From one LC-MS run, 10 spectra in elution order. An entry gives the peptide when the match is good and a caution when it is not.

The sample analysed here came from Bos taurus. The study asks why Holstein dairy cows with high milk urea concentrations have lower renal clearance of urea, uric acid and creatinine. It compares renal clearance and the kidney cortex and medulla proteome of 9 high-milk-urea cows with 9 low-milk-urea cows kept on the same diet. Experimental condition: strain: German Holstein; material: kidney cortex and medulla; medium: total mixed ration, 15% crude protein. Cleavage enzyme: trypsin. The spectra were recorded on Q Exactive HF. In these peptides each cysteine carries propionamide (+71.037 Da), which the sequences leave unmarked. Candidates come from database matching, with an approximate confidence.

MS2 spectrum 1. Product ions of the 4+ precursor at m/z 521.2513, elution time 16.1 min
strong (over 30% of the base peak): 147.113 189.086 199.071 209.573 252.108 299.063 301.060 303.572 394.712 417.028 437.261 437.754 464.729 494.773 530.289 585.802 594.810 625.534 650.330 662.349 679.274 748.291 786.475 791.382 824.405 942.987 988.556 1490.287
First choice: NHPGGSESQEADSGGGGVALKK [90%]
What each peak is: y1+ (147.113), b2+ (252.108), y10++ (437.261), y11++ (494.773), y12++ (530.289), y13-H2O++ (585.802), y13++ (594.810), y14-NH3++ (650.330), b7+ (679.274), b8-H2O+ (748.291), y9+ (786.475), y11+ (988.556)

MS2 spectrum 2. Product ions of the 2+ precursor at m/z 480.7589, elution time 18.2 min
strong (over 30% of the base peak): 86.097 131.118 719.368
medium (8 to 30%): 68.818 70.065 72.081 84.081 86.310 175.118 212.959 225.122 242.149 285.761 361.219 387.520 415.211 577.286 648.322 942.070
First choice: LQAATDSVR [99%]
What each peak is: imm V (72.081), imm L/I (86.097), y1+ (175.118), b2-NH3+ (225.122), b2+ (242.149), y3+ (361.219), y8-H2O++ (415.211), y5+ (577.286), y6+ (648.322), y7+ (719.368)

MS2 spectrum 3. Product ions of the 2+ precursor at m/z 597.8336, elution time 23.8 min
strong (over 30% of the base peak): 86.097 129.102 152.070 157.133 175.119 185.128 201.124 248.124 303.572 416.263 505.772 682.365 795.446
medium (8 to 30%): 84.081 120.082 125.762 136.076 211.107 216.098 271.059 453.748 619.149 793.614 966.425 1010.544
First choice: ALSQIHEAAVR [99%]
What each peak is: imm L/I (86.097), a2+ (157.133), y1+ (175.119), b2+ (185.128), int. LS (201.124), int. SQ (216.098), y4+ (416.263), y9++ (505.772), y6+ (682.365), y7+ (795.446), y9+ (1010.544)

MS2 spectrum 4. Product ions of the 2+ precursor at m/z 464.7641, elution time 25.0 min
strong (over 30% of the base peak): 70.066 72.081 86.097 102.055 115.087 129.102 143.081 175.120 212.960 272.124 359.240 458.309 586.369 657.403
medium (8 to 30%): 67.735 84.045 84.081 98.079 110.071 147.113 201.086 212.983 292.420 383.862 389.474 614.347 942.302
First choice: AAEAGAVALR [99%]
What each peak is: imm V (72.081), imm E-H2O (84.045), imm L/I (86.097), imm E (102.055), a2+ (115.087), b2+ (143.081), y1+ (175.120), int. AE (201.086), b3+ (272.124), y3+ (359.240), y4+ (458.309), y6+ (586.369), y7+ (657.403)

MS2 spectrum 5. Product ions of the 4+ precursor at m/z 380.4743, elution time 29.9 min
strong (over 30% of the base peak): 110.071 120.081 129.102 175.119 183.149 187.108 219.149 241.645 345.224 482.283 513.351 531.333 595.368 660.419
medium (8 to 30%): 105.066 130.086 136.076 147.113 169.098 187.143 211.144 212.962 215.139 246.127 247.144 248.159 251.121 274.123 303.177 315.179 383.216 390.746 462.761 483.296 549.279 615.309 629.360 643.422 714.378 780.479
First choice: LESQPAIHQVLKR [90%]
What each peak is: imm H (110.071), y1+ (175.119), a2+ (215.139), y6++ (390.746), y9++ (531.333), y10++ (595.368), y5+ (643.422), y6+ (780.479)

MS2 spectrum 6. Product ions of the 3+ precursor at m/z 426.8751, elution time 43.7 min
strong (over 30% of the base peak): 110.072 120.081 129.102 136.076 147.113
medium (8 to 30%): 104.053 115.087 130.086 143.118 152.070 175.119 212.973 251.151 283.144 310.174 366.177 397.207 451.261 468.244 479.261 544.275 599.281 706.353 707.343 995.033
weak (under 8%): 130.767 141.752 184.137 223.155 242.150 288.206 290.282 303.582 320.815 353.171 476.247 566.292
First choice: HLDLSNMASYK [99%]
What each peak is: imm M (104.053), imm H (110.072), y1-H2O+ (129.102), y1-NH3+ (130.086), imm Y (136.076), y1+ (147.113), a2+ (223.155), b2+ (251.151), y2+ (310.174), b3+ (366.177), y3+ (397.207), y4+ (468.244), b4+ (479.261), b5+ (566.292), y5+ (599.281)

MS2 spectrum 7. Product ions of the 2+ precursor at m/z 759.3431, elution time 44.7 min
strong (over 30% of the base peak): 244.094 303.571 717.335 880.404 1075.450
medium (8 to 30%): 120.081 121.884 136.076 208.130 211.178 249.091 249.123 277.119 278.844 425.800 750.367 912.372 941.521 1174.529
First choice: FEM(+15.99)TLYPDATEGK [90%]
What each peak is: imm F (120.081), imm Y (136.076), int. M(+15.99)T (249.091), a2+ (249.123), b2+ (277.119), y7+ (717.335), y8+ (880.404)

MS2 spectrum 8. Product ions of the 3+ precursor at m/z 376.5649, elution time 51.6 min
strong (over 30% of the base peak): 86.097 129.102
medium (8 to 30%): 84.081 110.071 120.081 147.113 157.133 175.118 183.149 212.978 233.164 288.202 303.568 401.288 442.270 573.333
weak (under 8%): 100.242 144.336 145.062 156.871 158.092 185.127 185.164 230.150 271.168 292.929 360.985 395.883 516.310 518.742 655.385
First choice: AKLEIGDIIR [99%]
What each peak is: imm K-NH3 (84.081), imm L/I (86.097), y1-NH3+ (158.092), y1+ (175.118), y2+ (288.202), y3+ (401.288), b4+ (442.270), y4+ (516.310), y5+ (573.333)

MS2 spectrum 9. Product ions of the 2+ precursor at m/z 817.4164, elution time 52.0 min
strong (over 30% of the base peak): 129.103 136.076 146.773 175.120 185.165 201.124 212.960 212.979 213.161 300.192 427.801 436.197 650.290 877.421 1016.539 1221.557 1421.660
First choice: LVSLSEQNLVDCSR [99%]
What each peak is: y1+ (175.120), a2+ (185.165), int. SL (201.124), b2+ (213.161), b3+ (300.192), y3+ (436.197), y5+ (650.290), y7+ (877.421), y10+ (1221.557), y12+ (1421.660)

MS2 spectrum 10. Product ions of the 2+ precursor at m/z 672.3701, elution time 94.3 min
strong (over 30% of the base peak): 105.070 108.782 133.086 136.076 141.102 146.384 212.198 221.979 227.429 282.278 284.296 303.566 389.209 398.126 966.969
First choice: VEELKWGLNQK [60%]
What each peak is: y3+ (389.209)